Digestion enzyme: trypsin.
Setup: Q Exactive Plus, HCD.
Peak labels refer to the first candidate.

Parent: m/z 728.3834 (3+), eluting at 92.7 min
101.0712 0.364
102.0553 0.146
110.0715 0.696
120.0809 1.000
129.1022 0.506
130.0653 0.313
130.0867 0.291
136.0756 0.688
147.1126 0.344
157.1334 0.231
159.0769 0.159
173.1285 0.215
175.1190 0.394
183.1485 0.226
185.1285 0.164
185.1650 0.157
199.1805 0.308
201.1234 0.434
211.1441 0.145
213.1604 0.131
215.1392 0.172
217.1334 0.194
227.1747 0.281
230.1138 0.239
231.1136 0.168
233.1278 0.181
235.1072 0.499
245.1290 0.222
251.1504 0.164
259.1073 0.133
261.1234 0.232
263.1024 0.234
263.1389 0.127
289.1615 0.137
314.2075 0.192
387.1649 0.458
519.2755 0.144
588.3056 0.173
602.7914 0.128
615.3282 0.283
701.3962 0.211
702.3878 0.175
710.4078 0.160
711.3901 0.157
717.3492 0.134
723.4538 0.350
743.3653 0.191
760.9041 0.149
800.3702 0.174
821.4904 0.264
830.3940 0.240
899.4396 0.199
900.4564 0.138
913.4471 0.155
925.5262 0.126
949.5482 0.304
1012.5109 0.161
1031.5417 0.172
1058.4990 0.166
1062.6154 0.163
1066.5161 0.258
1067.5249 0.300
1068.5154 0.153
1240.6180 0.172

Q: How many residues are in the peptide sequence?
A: Number of residues: 18.

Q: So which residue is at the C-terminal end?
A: Residue: lysine (K).

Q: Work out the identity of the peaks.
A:
- 147.1126: y1+ +K
- 519.2755: y4+ +EKD
- 743.3653: y6+ +SH
- 830.3940: y7+ +S
- 1058.4990: y9+ +DL
- 760.9041: y13++
- 259.1073: b2+ +(pyro)-QF
- 387.1649: b3+ +Q
- 800.3702: b6+ +YLH
- 899.4396: b7+ +V
- 1012.5109: b8+ +L
- 1240.6180: b10+ +LD
- 129.1022: y1-H2O+
- 130.0867: y1-NH3+
- 231.1136: a2+
- 101.0712: Q immonium
- 102.0553: E immonium
- 110.0715: H immonium
- 120.0809: F immonium
- 136.0756: Y immonium

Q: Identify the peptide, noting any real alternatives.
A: (pyro)-QFQYLHVLLDLSSHEKDK
Reliability: probable
Not ruled out: -

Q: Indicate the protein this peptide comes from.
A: Symplekin (SYMPK, Q92797), residues 710 to 727.

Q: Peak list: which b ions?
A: b2, b3, b6, b7, b8 and b10.

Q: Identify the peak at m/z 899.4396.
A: The ion at m/z 899.4396 is b7+, corresponding to the first 7 residues (QFQYLHV), charge 1+.